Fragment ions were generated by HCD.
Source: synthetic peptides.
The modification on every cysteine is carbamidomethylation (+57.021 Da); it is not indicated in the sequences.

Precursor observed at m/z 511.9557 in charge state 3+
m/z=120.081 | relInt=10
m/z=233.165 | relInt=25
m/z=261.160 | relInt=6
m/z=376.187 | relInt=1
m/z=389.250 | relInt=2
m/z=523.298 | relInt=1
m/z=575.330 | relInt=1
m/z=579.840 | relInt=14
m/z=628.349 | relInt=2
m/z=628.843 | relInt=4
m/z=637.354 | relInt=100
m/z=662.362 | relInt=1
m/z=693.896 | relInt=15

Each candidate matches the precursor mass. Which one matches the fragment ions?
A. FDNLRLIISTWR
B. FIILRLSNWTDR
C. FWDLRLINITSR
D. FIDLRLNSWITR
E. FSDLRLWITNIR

(D)

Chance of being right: 0.99
Fragment ions:
* 120.08 = Imm-F
* 233.17 = a2+
* 261.16 = b2+
* 376.19 = b3+
* 389.25 = y3+
* 523.30 = y8++
* 575.33 = y4+
* 579.84 = y9++
* 628.35 = b5-NH3+
* 628.84 = y10-NH3++
* 637.35 = y10++
* 662.36 = y5+
* 693.90 = y11++